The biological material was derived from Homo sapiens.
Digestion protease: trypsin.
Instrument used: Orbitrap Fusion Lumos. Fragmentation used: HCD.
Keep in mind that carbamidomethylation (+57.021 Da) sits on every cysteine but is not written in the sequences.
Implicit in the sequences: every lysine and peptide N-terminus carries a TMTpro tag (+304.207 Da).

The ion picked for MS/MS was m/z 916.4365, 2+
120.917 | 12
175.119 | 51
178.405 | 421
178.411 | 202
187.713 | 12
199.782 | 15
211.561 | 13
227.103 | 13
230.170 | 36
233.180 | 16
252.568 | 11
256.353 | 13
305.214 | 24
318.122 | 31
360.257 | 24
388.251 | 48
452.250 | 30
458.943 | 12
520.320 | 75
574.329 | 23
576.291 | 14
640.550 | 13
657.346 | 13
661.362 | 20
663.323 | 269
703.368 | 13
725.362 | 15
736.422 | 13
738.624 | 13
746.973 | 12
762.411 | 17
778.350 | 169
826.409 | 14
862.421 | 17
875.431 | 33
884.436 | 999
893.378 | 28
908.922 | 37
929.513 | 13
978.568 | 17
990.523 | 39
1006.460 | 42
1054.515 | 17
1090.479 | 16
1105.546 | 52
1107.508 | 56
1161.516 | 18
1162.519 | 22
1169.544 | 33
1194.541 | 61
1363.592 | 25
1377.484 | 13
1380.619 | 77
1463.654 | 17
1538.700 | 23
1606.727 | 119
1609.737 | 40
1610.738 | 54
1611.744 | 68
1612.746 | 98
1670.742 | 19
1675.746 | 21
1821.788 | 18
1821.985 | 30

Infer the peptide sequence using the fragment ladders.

The precursor at m/z 916.4365 with charge 2+ has a neutral mass of 1830.858 Da.

Beginning at water plus a proton (19.018), read the y ions from the C-terminus:
y1 175.119: +156.101 = R
y(n) 576.291: +401.172 = a gap, not read here
y(n) 663.323: +87.032 = S
y(n) 778.350: +115.027 = D
y(n) 893.378: +115.028 = D
y(n) 1006.460: +113.082 = L/I
y(n) 1107.508: +101.048 = T
y(n) 1194.541: +87.033 = S
y(n) 1380.619: +186.078 = W
From the final y ion to the full peptide (MH+): 451.25 = M(+15.99) with the terminal +304.21

b series, read from the N-terminus, starting from a proton (1.007):
b1 452.250: +451.243 = M(+15.99) with the terminal +304.21
b3 725.362: +273.112 = a gap consistent with C(+57.02) + L/I, or S + W
b4 826.409: +101.047 = T
b6 1054.515: +228.106 = a gap consistent with D + L/I, or E + V, or M + P
b7 1169.544: +115.029 = D

From these steps alone: M(+15.99)WSTLDDS(401.172 Da)R. Read L as L or I.

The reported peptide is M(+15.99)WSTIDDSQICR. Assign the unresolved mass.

QIC(+57.02) accounts for the 401.172 gap (calc. 401.173).
Calculated mass 1830.857 Da; observed 1830.858 Da.

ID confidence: 99%
Marked peaks: p-CH4SO++ at 884.436; y(5)+ at 663.323; y(6)+ at 778.350; y(11)+ at 1380.619; y(10)+ at 1194.541; y(9)+ at 1107.508; b(7)-CH4SO+ at 1105.546; y(1)+ at 175.119; y(8)+ at 1006.460; b(6)-CH4SO+ at 990.523; b(7)+ at 1169.544; y(2)-NH3+ at 318.122; b(1)+ at 452.250; y(7)+ at 893.378; y(11)-NH3+ at 1363.592; cleaved tag at 305.214; b(2)-CH4SO+ at 574.329; b(3)-CH4SO+ at 661.362; b(4)-CH4SO+ at 762.411; b(6)+ at 1054.515; y(9)-NH3+ at 1090.479; b(3)+ at 725.362; b(4)+ at 826.409; y(4)+ at 576.291